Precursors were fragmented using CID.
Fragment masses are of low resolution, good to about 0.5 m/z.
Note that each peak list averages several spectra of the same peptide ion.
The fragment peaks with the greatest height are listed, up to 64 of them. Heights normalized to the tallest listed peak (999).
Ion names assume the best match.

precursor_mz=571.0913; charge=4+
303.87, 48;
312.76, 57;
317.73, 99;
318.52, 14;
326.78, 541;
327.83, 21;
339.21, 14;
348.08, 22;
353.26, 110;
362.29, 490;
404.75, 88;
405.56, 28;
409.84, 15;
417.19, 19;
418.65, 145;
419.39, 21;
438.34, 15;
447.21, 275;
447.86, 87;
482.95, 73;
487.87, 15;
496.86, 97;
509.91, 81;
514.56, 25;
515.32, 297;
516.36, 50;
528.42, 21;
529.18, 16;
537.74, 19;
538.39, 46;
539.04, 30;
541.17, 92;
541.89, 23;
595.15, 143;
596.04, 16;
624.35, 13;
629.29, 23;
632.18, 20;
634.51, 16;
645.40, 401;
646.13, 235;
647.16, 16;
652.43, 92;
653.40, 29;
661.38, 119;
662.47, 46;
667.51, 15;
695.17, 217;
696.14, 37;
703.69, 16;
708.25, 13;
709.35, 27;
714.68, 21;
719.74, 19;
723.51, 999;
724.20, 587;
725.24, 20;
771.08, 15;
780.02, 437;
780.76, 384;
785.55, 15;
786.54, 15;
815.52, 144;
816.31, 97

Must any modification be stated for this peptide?
Yes, this peptide has a TMT 6/10/11-plex tag on the N-terminus and a TMT 6/10/11-plex tag on K12.

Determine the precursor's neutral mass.
2280.336 Da, obtained as 4 × (m/z − 1.00728).

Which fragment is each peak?
723.51 = b5 or y11^2; 326.78 = b4^2; 362.29 = b5^2; 780.02 = y12^2; 645.40 = y9^2; 515.32 = b3; 447.21 = b7^2; 695.17 = y10^2; 418.65 = b6^2; 815.52 = y13^2; 595.15 = y8^2; 661.38 = y5; 496.86 = b8^2; 541.17 = b12^3; 652.43 = b4; 509.91 = y6^2; 516.36 = b3 13C; 662.47 = y5 13C; 653.40 = b4 13C

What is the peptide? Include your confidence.
[TMT6plex]-GLDHAIGVTAVK[TMT6plex]PIFER - 0.99

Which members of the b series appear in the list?
b3, b4, b5, b6, b7, b8 and b12.

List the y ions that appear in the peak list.
y5, y6, y8, y9, y10, y12 and y13.

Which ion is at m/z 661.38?
m/z 661.38 is due to y5, that is, the last 5 residues (PIFER), charge 1+.